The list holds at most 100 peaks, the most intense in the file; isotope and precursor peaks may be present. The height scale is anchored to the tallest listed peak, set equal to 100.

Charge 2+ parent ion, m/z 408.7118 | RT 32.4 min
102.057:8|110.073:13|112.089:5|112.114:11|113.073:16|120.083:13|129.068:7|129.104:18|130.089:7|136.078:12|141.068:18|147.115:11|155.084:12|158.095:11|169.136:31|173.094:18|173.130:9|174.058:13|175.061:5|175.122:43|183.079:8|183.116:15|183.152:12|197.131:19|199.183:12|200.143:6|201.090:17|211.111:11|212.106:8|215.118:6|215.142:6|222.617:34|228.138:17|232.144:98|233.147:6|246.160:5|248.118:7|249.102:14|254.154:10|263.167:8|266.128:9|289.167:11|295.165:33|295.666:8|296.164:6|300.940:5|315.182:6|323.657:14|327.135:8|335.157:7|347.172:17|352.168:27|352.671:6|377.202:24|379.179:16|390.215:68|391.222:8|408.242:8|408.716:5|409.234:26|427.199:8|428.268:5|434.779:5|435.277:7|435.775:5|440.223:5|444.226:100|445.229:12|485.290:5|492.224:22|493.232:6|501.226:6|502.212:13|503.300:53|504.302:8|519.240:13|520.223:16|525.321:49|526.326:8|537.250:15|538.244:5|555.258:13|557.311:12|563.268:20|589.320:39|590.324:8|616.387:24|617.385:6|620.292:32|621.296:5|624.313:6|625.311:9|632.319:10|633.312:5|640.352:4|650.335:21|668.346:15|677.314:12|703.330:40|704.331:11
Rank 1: [Delta:H(2)C(2)]-LGGADMAR
Certainty: possible
Precursor neutral mass: 815.409 Da
Peak identities:
175.122: y1
246.160: y2
377.202: y3
563.268: y5
620.292: y6
677.314: y7
197.131: b2
254.154: b3
440.223: b5
158.095: y1-NH3
112.114: a1
169.136: a2
112.089: imm R-NH3
621.296: y6 13C

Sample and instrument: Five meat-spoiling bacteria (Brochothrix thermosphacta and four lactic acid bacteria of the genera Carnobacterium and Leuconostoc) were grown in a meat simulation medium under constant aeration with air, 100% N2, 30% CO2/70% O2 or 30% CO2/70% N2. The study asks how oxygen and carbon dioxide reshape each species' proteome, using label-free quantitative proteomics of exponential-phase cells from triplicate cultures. Conditions of this sample: material: bacterial cells; medium: meat simulation medium; time: exponential growth phase. Protein digestion was performed with trypsin. Fragmentation: HCD; instrument: Q Exactive HF-X.